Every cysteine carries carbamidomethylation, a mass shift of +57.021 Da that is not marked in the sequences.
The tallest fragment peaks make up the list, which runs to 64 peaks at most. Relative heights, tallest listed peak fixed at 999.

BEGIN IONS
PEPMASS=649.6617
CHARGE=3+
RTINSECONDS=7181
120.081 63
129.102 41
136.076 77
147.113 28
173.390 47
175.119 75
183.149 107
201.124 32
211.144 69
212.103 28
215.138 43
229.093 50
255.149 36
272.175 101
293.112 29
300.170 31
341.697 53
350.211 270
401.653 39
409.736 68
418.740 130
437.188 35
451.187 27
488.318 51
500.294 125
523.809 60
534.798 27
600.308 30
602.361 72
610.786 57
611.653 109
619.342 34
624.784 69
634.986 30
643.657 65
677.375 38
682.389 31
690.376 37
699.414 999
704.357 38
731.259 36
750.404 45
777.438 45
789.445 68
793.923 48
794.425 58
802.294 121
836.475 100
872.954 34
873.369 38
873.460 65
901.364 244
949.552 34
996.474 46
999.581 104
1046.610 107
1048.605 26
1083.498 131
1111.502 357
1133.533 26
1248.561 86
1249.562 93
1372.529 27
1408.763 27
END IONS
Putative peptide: no reliable match
Measured neutral mass: 1945.963 Da

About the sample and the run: Experimental condition: organism: human gut microbiota; material: fecal microbes (stool). Proteolysis was carried out with trypsin. The measurements used Orbitrap Fusion as the mass spectrometer and HCD for fragmentation.